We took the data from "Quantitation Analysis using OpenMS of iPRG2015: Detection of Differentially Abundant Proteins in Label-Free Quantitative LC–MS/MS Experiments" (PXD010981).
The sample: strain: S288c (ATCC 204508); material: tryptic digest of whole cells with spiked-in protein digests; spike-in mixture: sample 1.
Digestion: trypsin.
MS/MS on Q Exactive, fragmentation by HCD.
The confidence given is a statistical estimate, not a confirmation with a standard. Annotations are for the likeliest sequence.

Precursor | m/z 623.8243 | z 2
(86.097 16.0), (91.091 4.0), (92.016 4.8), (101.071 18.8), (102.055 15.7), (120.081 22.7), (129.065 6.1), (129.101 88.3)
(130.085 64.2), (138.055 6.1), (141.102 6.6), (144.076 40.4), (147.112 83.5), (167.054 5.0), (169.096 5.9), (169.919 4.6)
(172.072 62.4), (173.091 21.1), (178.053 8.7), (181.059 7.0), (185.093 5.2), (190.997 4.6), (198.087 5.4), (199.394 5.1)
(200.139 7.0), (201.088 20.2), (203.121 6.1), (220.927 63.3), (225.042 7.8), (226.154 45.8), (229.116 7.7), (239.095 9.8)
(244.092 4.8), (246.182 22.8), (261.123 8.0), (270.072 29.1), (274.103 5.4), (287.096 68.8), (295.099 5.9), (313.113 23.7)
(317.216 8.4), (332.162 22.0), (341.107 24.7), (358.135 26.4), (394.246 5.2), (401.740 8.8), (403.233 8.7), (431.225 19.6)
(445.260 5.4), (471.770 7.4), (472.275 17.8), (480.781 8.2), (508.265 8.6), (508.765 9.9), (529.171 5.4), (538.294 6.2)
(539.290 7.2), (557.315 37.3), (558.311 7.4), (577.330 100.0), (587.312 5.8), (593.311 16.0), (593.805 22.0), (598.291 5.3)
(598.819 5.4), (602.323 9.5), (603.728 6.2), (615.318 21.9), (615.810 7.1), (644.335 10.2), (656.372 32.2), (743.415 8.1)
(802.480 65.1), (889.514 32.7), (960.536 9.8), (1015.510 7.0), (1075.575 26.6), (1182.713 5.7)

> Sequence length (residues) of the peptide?
11 residues in total.

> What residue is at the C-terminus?
The residue is lysine (K).

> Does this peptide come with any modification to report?
Yes, this peptide carries carbamylation on the N-terminus.

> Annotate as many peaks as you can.
y1 +K 147.11, y2 +V 246.18, y3 +A 317.22, y5 +PY 577.33, y7 +PK 802.48, y7++ 401.74, y8 +S 889.51, y8++ 445.26, y9 +A 960.54, y9++ 480.78, y10 +D 1075.58, y10++ 538.29, b1 +[Carbamyl]-Q 172.07, b2 +D 287.10, b3 +A 358.14, y1-H2O 129.10, y1-NH3 130.09, y9-H2O++ 471.77, b2-NH3 270.07, b3-NH3 341.11, a1 144.08, p-NH3++ 615.32, internal-SP 185.09, internal-PK 226.15, internal-PY 261.12, internal-DAS 274.10, internal-PYA 332.16, internal-PYAV 431.23, internal-PKPYAV 656.37, imm Q 101.07

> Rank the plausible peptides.
[Carbamyl]-QDASPKPYAVK
Probability: 0.85
Next best: none in contention

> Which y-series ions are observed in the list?
y1, y2, y3, y5, y7, y8, y9 and y10.

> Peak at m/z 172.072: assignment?
The signal at m/z 172.072 is annotated b1: the first residue (Q), charge 1+.

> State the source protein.
Large ribosomal subunit protein eL8A (RPL8A, P17076), residues 123 to 133; the same sequence is also encoded elsewhere (other genes: 1).